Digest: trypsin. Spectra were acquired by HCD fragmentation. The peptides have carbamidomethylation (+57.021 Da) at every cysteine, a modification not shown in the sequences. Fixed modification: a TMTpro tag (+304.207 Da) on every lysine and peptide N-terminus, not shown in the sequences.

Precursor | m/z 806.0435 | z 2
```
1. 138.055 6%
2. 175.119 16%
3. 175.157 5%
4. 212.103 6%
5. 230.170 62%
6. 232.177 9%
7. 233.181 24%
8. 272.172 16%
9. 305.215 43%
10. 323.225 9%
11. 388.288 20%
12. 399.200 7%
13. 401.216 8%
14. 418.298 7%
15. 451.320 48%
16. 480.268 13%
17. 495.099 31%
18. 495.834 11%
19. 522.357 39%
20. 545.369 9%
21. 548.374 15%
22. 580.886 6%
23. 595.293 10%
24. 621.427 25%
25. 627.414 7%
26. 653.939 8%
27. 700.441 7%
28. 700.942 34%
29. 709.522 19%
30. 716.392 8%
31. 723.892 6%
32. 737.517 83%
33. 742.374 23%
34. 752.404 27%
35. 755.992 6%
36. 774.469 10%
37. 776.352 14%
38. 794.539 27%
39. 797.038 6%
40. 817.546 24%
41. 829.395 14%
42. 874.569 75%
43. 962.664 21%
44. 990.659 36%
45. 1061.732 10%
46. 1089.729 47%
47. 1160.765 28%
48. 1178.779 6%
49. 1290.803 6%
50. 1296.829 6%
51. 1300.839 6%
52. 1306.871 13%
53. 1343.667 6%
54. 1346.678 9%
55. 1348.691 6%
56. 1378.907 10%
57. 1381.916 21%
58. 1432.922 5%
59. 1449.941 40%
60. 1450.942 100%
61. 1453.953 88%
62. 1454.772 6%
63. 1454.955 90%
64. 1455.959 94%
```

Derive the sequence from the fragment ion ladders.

The precursor ion (m/z 806.0435, charge 2+) has a neutral mass of 1610.072 Da.

y ions read from the C-terminal end; the starting point is water plus a proton (19.018):
y1 451.320: +432.302 = K(+304.21)
y2 522.357: +71.037 = A
y3 621.427: +99.070 = V
y5 817.546: +196.119 = perhaps P + V (order unknown)
y6 874.569: +57.023 = G
Subtract the last y ion from the whole peptide (MH+): 736.51 = K(+304.21) with the terminal +304.21

Reading from the N-terminal end, the b series starts at a proton (1.007):
b1 737.517: +736.510 = K(+304.21) with the terminal +304.21
b2 794.539: +57.022 = G
b4 990.659: +196.120 = perhaps P + V (order unknown)
b5 1089.729: +99.070 = V
b6 1160.765: +71.036 = A
Whole peptide (MH+, less water) minus the last b ion: 432.30 = K(+304.21)

Putting the steps together: KG[gap 196.120]VAK. This is not a full sequence.

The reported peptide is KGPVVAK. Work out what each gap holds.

196.120 = PV (calculated 196.121)
The peptide's calculated mass is 1610.070 Da.

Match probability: 0.95
Identified fragments: whole tag (305.22), y1 (451.32), b4^2+ (495.83), y2 (522.36), b5^2+ (545.37), b6^2+ (580.89), y3 (621.43), a1 (709.52), b1 (737.52), b2 (794.54), precursor-18^2+ (797.04), y5 (817.55), y6 (874.57), a4 (962.66), b4 (990.66), a5 (1061.73), b5 (1089.73), b6 (1160.77)